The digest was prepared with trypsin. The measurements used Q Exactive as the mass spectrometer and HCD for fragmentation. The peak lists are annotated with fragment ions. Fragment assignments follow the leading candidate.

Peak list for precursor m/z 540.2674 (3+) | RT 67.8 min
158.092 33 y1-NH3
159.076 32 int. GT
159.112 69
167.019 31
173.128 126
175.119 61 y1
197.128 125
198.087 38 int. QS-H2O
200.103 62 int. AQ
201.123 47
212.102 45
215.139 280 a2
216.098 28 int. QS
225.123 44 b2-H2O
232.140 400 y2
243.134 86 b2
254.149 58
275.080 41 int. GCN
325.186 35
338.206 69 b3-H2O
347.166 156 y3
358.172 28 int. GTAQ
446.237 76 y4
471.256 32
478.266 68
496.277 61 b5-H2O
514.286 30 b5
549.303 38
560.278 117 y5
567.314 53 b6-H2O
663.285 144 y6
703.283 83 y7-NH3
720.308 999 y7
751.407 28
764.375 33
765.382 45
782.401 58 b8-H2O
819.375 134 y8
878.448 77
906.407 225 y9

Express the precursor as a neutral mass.
1617.780 Da, obtained as 3 × (m/z − 1.00728).

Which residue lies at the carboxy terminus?
Arginine, i.e. R.

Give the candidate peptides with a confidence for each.
EILGTAQSVGCNVDGR - 0.99

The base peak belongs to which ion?
m/z 720.308 is due to y7, that is, the last 7 residues (GCNVDGR), charge 1+.

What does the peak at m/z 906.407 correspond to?
It is y9 at m/z 906.407: the last 9 residues (SVGCNVDGR), charge 1+.

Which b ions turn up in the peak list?
b2 and b5.